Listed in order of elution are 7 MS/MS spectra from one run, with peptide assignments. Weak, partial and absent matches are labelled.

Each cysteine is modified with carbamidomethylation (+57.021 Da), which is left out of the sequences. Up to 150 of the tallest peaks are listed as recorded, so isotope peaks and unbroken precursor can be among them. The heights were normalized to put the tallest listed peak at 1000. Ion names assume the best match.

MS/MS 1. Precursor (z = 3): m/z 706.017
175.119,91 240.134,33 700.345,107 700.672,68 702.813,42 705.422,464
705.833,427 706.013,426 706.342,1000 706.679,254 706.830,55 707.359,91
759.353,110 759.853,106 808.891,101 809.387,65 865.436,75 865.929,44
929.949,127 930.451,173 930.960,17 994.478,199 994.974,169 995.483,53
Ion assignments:
y(1): 175.12
y(11)++: 702.81
y(12)++: 759.35
y(13)++: 808.89
y(14)++: 865.44
y(15)++: 929.95
y(16)++: 994.48
b(2)-H2O: 240.13
precursor-NH3+++: 700.35
precursor+++: 706.01
precursor+++ iso1: 706.34
precursor+++ iso2: 706.68
y(12)++ iso1: 759.85
y(13)++ iso1: 809.39
y(15)++ iso1: 930.45
y(15)++ iso2: 930.96
y(16)++ iso1: 994.97
y(16)++ iso2: 995.48
ID: KEELVIQSEHYRGEQDR
Reliability: 0.90
Could also be: none
From protein: Chromosome partitioning protein ParA (PP_0693, Q88Q05) | Residues: 286-302 | Order taken from the database: Q7-D16

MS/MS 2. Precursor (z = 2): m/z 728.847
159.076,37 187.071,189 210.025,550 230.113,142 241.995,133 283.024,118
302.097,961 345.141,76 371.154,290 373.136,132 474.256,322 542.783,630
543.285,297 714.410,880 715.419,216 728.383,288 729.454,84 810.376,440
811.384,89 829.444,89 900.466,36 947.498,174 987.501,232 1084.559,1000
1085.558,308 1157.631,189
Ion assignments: none
ID: none found

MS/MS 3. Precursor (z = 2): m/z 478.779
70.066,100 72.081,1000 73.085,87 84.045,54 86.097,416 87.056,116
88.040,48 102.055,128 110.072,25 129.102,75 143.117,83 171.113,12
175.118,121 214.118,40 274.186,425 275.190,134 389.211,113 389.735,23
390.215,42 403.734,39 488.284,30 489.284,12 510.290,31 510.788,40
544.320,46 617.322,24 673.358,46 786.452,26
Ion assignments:
y(1): 175.12
y(4): 544.32
y(5): 673.36
y(6): 786.45
b(2): 171.11
a(2): 143.12
E-H2O immonium: 84.05
L/I immonium: 86.10
E immonium: 102.06
ID: GILELQQR
Reliability: 0.75
Could also be: none

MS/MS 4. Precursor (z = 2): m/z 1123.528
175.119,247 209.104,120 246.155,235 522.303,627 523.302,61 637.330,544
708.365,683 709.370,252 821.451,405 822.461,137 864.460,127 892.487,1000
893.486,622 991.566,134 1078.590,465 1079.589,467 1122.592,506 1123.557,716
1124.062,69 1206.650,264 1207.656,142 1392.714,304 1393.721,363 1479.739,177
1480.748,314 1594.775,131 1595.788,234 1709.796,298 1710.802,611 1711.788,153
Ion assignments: none
ID: no peptide assigned

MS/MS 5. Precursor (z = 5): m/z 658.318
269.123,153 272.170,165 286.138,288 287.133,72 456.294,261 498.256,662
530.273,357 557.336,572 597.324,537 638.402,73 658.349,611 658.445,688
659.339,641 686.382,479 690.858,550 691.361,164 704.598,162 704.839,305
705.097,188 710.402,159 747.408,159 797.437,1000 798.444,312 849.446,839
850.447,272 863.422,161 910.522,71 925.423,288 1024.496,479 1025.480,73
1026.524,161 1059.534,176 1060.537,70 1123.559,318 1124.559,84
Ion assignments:
y(3): 498.26
y(4): 597.32
y(5): 710.40
y(6): 797.44
y(7): 910.52
b(3): 287.13
b(3)-H2O: 269.12
y(6) iso1: 798.44
ID: ASQWPMEAGNTLHIHDGTGADSTLSLVWHR
Reliability: 0.60
Could also be: none

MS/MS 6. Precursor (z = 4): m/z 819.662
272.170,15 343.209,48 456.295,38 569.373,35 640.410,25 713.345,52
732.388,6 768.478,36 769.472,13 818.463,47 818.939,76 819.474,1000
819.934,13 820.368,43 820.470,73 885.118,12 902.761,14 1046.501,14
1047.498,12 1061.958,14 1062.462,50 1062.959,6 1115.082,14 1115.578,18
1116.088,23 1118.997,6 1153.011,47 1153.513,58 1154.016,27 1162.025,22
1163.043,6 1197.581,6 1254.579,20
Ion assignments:
y(2): 272.17
y(3): 343.21
y(4): 456.30
y(5): 569.37
y(6): 640.41
y(7): 768.48
y(21)++: 1115.08
b(9): 1046.50
b(19)++: 1061.96
b(21)++: 1162.03
b(25)+++: 902.76
b(6)-H2O: 713.35
b(21)-H2O++: 1153.01
b(9) iso1: 1047.50
b(19)++ iso1: 1062.46
b(19)++ iso2: 1062.96
y(21)++ iso1: 1115.58
y(21)++ iso2: 1116.09
b(21)-H2O++ iso1: 1153.51
b(21)-H2O++ iso2: 1154.02
ID: SRNEPFESVPMANDHPDQAISLAQALLAPR with an M+1 precursor
Reliability: 0.90
Could also be: none
Order taken from the database: S1-V9, P10-A19, I20-S21, L22-A23, P29-R30

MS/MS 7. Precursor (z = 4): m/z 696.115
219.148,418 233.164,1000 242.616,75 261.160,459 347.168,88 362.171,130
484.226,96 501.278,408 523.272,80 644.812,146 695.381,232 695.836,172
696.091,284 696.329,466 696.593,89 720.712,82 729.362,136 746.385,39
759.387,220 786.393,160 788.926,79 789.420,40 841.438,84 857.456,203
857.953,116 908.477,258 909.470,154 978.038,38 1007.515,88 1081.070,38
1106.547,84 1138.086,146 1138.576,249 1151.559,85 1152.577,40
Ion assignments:
y(9): 908.48
y(10)++: 523.27
y(15)++: 788.93
y(16)++: 857.46
y(20)+++: 720.71
y(21)++: 1138.09
b(2): 261.16
b(18)-H2O++: 1007.52
a(2): 233.16
internal FVD: 362.17
y(16)++ iso1: 857.95
ID: LFFVDFADIHFISALHGTGVGNLYK
Reliability: 0.90
Could also be: none
From protein: GTPase Der (der, Q88PJ3) | Residues: 332-356 | Order taken from the database: L1-F2, F3-V4, F6-I9, F11-L15, G17-K25

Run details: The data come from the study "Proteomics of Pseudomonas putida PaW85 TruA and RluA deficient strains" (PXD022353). Sampled organism(s): Pseudomonas putida KT2440. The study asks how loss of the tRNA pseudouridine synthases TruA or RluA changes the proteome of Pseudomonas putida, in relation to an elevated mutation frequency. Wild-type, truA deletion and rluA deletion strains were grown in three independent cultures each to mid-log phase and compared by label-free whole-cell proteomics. Sample details: strain: PaW85 (KT2440 isogenic); material: whole cells; genotype: wild type; medium: M9 glucose + casamino acids; time: mid-log phase. Enzyme used for proteolysis: trypsin. MS/MS acquired on LTQ Orbitrap XL.